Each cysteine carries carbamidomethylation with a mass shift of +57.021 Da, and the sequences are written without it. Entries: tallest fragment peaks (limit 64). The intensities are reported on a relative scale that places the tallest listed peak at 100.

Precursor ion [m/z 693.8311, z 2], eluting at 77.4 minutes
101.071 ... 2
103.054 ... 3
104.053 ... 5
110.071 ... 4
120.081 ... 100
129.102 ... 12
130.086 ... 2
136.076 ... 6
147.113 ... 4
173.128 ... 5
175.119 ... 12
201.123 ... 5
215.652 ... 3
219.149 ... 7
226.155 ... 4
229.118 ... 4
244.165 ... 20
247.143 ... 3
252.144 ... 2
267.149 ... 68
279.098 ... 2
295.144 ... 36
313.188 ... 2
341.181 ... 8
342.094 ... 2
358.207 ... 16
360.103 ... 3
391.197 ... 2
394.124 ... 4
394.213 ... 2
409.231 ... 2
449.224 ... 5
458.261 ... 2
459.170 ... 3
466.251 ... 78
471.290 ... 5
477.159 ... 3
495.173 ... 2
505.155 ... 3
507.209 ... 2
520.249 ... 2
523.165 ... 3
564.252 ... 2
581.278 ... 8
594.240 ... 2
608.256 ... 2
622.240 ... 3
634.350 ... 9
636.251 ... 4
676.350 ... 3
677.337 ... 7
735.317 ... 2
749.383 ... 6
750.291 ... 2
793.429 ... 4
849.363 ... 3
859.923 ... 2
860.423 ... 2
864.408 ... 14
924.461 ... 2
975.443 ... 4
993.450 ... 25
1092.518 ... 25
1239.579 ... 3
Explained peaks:
120.081  imm F
129.102  y1-H2O
130.086  y1-NH3
136.076  imm Y
147.113  y1
201.123  int(VE-CO)
219.149  int(FV-CO)
226.155  y2-H2O
229.118  int(VE)
244.165  y2
247.143  int(FV)
267.149  a2
279.098  int(DY)
295.144  b2
341.181  y3-NH3
342.094  int(EDD-H2O)
358.207  y3
360.103  int(EDD)
391.197  int(YLN)
394.124  int(DDY)
394.213  b3
459.170  int(VEDD)
471.290  y4
507.209  int(DDYL)
523.165  int(EDDY)
634.350  y5
749.383  y6
864.408  y7
975.443  y8-H2O
993.450  y8
1092.518  y9
1239.579  y10
Peptide matches:
1) FFVEDDYLNPK, probability 99%
Elemental formula: C66H91N13O20
Precursor mass error: -1.9 ppm
Intensity explained: 69%
Cleavages seen: 10 of 10
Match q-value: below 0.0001
Organism: Streptococcus mutans

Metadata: Source species: Streptococcus mutans serotype C. Sample details: material: cytoplasmic membrane; medium: Terleckyj defined medium; genotype: sfp deletion. The enzyme used for digestion was trypsin. Mass spectrometer used: Q Exactive HF.